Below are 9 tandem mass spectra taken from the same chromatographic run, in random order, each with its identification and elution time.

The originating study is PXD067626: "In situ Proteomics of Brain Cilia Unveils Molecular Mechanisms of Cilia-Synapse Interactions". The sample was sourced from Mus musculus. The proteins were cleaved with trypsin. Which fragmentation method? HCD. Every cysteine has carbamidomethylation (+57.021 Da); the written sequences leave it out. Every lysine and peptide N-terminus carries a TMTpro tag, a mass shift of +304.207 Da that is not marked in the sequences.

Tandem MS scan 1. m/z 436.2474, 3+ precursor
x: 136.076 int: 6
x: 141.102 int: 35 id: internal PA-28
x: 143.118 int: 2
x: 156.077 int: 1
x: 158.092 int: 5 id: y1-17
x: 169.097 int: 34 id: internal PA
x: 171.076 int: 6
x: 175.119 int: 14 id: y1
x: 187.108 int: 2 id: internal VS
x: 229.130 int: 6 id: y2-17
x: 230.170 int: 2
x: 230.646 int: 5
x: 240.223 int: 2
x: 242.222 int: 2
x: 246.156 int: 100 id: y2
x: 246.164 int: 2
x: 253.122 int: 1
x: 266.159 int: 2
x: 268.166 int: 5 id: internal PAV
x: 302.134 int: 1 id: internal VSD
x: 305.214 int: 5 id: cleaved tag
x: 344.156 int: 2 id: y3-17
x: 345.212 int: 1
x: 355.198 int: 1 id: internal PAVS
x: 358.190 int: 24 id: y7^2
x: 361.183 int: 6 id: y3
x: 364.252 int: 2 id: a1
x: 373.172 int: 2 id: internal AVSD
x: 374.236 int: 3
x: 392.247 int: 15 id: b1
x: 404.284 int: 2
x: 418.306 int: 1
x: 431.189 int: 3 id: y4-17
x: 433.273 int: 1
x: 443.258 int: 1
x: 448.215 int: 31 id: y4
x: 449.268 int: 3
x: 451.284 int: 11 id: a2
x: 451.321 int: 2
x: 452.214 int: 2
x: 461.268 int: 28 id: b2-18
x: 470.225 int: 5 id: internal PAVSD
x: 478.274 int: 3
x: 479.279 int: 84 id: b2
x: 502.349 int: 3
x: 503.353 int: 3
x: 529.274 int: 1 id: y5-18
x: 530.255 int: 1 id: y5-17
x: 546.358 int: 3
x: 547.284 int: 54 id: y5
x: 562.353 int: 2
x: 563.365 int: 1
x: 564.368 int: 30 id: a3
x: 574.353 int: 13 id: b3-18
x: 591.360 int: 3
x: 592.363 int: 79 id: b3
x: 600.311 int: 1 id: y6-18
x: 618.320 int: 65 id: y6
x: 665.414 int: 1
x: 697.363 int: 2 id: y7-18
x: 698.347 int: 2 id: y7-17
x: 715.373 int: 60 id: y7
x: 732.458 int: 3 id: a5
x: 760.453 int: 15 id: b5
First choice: SSLPAVSDAR 99%
Eluted at 28.5 min

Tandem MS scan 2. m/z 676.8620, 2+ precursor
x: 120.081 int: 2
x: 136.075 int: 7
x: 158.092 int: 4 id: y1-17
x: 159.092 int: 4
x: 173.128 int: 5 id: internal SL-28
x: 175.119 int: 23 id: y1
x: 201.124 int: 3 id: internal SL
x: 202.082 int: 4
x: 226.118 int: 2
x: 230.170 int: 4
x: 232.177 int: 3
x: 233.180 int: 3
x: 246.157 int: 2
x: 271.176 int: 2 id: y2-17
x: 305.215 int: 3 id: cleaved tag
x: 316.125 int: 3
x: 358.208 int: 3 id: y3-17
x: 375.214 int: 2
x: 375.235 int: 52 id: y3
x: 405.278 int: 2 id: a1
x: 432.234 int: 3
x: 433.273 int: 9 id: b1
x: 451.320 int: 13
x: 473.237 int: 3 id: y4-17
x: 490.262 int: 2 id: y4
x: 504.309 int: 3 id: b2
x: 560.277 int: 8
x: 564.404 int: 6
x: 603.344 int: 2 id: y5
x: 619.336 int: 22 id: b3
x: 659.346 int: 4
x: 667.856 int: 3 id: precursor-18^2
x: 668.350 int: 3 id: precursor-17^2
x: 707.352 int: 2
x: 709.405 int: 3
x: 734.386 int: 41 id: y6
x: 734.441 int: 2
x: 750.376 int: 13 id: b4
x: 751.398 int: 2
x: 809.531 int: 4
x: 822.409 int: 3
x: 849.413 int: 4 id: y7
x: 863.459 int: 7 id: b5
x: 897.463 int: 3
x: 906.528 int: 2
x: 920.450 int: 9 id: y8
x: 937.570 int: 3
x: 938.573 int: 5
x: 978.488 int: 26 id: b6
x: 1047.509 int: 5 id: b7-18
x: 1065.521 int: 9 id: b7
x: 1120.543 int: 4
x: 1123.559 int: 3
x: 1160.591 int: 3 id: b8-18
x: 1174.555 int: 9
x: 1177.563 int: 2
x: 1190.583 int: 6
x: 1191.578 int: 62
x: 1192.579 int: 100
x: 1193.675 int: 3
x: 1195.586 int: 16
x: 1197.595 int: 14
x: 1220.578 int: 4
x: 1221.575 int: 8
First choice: QADMLDSLR 99%
Eluted at 48.9 min

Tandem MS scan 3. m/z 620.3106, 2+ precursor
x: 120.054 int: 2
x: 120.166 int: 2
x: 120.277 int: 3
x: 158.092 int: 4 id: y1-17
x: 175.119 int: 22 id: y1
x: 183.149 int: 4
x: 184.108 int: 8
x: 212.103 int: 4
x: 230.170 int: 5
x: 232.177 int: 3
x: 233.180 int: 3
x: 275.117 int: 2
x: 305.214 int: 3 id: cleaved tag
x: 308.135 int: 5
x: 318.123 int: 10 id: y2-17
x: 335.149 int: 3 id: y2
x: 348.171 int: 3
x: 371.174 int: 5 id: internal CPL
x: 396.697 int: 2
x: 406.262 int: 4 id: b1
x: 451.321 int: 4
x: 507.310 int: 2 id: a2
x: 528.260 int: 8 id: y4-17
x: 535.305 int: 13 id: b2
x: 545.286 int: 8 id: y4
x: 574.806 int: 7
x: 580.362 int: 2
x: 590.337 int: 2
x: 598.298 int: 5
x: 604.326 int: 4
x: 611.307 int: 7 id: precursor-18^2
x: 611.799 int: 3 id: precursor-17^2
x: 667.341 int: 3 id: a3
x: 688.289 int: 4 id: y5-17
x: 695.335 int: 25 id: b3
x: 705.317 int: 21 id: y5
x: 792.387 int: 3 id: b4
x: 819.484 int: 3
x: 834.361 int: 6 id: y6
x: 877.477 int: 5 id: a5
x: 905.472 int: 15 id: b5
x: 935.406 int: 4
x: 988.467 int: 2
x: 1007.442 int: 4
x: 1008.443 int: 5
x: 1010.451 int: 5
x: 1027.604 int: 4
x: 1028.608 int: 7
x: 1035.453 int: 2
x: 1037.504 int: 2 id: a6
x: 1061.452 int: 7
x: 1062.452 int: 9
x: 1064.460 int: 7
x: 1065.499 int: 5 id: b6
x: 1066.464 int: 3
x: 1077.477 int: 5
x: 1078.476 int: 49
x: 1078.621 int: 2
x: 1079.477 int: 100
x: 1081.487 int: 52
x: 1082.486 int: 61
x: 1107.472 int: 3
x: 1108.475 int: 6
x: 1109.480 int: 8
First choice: TECPLCR 99%
Eluted at 15.6 min

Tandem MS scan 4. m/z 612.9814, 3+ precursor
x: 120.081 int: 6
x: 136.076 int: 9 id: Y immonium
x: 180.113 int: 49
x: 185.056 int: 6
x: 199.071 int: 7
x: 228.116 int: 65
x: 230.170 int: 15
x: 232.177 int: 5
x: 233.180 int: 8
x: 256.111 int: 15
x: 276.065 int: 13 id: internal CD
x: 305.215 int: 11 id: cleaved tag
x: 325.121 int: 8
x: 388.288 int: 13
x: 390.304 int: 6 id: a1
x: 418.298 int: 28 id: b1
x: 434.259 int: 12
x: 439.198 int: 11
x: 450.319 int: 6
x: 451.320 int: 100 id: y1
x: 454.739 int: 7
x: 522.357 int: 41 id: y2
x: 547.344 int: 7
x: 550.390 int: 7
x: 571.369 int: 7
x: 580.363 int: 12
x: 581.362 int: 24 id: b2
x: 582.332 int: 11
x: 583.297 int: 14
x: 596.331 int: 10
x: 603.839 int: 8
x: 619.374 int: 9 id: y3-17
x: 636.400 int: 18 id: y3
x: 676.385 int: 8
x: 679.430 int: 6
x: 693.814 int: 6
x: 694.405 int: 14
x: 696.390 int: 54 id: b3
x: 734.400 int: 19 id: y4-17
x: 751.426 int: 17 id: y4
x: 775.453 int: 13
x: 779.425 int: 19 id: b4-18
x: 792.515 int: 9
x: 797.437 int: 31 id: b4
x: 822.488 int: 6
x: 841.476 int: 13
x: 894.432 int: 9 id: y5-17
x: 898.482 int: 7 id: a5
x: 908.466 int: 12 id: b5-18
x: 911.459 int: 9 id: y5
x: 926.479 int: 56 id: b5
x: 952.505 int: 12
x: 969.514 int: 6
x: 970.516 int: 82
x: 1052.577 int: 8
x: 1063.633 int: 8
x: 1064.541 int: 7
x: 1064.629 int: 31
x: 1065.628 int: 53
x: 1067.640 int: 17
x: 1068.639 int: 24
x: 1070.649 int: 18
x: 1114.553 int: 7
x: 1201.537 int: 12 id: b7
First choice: LYDTECDNAK 99%
Eluted at 37.1 min

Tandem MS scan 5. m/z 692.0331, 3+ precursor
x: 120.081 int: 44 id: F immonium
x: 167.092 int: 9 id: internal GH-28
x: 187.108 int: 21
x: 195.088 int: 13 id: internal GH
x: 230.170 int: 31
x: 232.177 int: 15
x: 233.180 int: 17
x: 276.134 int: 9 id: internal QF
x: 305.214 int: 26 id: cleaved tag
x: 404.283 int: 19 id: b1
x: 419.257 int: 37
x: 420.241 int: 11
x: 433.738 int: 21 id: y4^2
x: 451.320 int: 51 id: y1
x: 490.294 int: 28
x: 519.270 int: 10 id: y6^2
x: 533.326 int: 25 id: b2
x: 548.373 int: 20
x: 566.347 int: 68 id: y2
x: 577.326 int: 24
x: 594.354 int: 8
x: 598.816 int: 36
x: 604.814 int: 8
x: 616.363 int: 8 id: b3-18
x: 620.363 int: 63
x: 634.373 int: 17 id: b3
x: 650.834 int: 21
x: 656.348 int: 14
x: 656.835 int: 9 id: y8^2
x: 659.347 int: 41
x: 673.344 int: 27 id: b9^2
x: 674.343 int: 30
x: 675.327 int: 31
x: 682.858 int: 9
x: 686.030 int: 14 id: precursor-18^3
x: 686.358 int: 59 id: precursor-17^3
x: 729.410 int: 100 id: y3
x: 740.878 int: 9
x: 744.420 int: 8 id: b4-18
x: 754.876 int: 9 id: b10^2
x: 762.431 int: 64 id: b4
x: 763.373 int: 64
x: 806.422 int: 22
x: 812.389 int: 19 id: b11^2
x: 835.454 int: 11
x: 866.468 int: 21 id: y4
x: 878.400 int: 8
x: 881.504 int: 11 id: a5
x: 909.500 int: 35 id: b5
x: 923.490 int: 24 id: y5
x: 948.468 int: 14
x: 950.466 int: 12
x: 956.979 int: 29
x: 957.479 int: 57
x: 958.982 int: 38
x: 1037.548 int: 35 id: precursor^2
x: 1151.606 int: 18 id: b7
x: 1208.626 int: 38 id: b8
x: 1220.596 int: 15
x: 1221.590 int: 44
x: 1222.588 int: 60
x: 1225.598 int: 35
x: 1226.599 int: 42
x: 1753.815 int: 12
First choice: VETQFQNGHYDK 99%
Eluted at 37.8 min

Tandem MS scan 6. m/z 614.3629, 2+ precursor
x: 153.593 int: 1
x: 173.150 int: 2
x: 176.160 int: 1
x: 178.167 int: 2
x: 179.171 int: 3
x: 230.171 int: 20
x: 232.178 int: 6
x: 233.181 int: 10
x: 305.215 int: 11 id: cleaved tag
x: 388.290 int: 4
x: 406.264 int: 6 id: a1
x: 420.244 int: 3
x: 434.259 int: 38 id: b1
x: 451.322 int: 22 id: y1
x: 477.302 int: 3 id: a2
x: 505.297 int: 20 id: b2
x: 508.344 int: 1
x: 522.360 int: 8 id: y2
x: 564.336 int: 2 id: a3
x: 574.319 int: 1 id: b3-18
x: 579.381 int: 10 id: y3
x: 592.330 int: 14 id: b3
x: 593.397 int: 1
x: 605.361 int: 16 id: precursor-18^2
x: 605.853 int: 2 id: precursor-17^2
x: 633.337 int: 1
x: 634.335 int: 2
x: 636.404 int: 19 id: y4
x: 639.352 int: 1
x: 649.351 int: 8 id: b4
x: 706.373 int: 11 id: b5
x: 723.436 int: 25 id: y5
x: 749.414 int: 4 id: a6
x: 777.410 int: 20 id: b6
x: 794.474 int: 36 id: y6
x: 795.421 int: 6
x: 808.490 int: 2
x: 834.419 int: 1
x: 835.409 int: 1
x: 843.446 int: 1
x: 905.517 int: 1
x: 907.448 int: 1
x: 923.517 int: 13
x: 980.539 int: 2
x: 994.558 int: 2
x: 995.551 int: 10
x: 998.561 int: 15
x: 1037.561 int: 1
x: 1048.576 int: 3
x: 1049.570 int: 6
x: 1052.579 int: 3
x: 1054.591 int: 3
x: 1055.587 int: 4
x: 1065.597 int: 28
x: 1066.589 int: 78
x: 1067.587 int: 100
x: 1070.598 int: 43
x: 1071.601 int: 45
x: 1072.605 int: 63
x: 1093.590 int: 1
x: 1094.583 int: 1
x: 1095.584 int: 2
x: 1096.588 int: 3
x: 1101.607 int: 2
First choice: EASGGAK 99%
Eluted at 11.4 min

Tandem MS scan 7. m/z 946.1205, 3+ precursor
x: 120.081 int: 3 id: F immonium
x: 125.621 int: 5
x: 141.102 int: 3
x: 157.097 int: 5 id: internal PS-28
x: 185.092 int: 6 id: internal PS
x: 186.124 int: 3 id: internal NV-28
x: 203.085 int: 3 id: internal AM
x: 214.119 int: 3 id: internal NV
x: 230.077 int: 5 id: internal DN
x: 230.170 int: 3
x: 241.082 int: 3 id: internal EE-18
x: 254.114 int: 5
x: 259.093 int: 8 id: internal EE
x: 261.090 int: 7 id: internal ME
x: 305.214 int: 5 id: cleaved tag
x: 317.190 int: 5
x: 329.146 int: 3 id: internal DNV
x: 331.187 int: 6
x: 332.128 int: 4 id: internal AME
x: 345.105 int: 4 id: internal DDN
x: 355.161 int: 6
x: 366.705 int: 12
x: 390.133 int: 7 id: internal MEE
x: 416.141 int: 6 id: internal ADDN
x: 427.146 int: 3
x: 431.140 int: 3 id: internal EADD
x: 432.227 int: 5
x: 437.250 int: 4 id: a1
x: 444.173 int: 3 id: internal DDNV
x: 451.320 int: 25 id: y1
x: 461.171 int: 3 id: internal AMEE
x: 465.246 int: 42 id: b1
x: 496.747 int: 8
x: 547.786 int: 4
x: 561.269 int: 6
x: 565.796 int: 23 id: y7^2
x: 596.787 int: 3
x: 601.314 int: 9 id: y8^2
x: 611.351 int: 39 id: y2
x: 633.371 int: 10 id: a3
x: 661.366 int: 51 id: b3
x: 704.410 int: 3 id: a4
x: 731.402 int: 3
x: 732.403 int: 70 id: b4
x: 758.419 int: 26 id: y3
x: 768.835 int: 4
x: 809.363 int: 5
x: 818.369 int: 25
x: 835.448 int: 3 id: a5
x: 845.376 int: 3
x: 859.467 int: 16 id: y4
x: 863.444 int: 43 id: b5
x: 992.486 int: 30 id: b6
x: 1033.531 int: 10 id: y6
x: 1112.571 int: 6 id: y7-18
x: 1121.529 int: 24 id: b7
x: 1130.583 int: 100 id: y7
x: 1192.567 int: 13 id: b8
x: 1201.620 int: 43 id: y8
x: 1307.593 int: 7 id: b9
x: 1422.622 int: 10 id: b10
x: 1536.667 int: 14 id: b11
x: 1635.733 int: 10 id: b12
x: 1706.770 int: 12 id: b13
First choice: CPVAMEEADDNVAPSSTFCK 99%
Eluted at 64.0 min

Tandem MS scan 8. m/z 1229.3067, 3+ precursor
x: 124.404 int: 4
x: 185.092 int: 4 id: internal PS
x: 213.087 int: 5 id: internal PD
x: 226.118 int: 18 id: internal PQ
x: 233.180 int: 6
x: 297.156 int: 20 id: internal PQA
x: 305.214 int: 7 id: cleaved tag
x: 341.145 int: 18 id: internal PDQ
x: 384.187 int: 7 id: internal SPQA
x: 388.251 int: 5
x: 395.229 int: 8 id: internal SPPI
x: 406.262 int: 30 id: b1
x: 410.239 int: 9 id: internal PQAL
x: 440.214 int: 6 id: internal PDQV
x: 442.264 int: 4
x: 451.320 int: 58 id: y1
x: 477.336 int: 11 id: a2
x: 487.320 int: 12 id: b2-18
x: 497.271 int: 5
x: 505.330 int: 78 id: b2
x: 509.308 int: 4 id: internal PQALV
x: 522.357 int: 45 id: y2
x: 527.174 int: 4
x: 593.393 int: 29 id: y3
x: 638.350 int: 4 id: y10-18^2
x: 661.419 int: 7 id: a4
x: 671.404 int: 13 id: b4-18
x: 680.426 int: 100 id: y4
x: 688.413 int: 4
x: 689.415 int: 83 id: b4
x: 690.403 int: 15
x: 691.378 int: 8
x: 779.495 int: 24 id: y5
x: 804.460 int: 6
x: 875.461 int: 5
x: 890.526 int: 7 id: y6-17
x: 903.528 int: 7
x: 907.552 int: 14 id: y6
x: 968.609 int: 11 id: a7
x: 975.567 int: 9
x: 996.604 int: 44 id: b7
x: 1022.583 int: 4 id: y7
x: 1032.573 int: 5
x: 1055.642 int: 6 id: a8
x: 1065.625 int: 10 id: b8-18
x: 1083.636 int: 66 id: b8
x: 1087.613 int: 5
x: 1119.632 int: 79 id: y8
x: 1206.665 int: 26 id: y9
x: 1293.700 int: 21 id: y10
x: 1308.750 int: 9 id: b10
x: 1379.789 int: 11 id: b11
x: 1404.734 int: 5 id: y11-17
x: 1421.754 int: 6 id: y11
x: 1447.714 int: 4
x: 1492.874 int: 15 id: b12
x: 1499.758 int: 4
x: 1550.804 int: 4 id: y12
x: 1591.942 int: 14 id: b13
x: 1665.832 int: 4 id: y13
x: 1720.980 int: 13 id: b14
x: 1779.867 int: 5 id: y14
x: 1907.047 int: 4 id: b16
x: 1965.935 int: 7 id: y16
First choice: TVPSPPISPQALVEGENDEQSSPDQVSAAK 99%
Eluted at 73.3 min

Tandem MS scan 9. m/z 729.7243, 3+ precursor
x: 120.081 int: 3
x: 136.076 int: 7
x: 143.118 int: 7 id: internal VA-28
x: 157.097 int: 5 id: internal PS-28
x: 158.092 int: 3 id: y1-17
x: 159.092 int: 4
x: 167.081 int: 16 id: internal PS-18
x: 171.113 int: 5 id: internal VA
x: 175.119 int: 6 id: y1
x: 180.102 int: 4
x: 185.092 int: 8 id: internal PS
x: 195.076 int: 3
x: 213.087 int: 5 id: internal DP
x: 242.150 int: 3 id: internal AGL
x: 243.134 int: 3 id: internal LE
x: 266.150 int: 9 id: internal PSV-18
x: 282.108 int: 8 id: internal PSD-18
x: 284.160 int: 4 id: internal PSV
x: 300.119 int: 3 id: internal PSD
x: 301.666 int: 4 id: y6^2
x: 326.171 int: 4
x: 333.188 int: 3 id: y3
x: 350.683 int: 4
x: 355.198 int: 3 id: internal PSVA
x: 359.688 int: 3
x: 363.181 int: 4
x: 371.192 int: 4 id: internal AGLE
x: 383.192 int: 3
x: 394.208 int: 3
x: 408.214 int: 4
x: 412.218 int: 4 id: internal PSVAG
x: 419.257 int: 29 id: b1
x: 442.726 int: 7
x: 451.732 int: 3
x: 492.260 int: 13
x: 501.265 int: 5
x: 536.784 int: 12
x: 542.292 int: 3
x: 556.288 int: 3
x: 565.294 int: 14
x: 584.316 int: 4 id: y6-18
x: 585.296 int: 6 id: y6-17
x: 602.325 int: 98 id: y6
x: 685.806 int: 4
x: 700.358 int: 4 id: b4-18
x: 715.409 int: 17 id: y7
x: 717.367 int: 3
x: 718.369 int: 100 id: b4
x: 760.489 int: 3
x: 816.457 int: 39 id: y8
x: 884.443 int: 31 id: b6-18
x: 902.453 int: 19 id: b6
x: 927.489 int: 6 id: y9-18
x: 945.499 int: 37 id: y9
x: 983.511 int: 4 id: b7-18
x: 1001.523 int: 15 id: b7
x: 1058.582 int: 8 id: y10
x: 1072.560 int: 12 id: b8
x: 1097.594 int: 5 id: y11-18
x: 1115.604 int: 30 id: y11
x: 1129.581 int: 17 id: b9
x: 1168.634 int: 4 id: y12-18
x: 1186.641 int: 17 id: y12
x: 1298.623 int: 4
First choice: NPSDPSVAGLETIPTATGR 99%
Eluted at 59.7 min